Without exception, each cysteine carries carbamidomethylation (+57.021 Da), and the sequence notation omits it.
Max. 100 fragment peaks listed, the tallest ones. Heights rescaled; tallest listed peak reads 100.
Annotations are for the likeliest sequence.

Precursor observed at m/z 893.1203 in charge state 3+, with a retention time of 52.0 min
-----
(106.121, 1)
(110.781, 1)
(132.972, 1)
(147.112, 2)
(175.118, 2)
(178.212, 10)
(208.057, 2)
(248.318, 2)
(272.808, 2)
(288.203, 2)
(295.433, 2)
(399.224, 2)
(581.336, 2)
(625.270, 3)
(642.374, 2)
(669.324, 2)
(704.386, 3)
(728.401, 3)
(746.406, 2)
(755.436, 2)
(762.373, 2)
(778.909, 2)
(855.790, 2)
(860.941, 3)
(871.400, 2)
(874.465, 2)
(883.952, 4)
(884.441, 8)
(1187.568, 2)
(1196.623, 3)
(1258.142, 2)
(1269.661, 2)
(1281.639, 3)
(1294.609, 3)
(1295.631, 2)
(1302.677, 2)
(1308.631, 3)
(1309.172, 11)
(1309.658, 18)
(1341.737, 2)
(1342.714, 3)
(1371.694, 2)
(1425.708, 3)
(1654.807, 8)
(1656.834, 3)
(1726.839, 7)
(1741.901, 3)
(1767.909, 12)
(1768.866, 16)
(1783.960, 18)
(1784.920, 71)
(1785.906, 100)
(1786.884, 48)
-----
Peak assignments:
175.12,y1 +R
288.20,y2 +L
755.44,y6
1269.66,y11
1281.64,y24^2
642.37,z5
1196.62,z10
669.32,b13^2
625.27,c6
1425.71,c14
What it could be:
1. DPGNHSSVTESILAGLSEQPELQLR (90%)
Modified residues: none
Share of listed intensity explained: 6%
Bond coverage: 9 of 24

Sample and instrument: Sample conditions: run type: standard; material: synthetic tryptic peptide pool. Spectra were acquired by EThcD fragmentation; the instrument was Orbitrap Fusion ETD. Origin: chemical peptide synthesis.